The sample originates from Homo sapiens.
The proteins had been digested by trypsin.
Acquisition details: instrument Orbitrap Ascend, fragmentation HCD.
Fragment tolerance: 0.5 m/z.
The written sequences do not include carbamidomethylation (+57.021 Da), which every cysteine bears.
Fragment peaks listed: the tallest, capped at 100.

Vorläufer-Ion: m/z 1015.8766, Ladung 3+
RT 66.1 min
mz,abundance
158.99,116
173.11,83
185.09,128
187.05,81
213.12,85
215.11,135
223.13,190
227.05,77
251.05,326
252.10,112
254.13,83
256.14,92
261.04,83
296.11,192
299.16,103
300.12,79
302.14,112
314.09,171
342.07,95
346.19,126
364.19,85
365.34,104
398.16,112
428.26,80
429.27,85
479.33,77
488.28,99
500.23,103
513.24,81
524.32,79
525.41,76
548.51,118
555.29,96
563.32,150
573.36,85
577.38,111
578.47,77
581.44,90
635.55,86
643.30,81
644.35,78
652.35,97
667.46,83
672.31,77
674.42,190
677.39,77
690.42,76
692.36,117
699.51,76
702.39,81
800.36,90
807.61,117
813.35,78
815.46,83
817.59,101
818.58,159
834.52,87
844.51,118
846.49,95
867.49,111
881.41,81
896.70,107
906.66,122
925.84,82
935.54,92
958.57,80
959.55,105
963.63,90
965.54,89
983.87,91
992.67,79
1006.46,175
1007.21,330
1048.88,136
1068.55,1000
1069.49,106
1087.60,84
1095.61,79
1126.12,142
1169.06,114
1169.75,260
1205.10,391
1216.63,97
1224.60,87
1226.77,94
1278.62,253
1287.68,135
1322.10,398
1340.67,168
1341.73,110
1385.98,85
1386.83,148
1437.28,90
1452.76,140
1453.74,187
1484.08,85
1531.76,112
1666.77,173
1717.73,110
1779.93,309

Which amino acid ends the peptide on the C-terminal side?
Arginine (R)

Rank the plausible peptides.
1. TATESFASDPILYR[+10.0083]PVAVALDTK[+8.0142]GPEIR[+10.0083] [confident, 99%]

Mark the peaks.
{"b2+": 173.11, "y1+": 185.09, "b3-H2O+": 256.14, "y4+": 524.32, "y5-H2O+": 563.32, "y5+": 581.44, "b7-H2O+": 690.42, "y6-H2O+": 699.51, "y7-H2O+": 800.36, "y7+": 818.58, "y17++": 963.63, "b10+": 1007.21, "y19++": 1068.55, "y20++": 1126.12, "y21++": 1169.75, "y22++": 1205.10, "y11+": 1216.63, "y23++": 1278.62, "y12+": 1287.68, "y24++": 1322.10, "y13+ or y25++": 1386.83, "y26++": 1437.28}

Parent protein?
Pyruvate kinase PKM (PKM, P14618), residues 93 to 120.

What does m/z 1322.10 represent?
The peak at m/z 1322.10 is y24++: the last 24 residues (SFASDPILYRPVAVALDTKGPEIR), charge 2+.

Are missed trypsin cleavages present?
Missed sites: 0.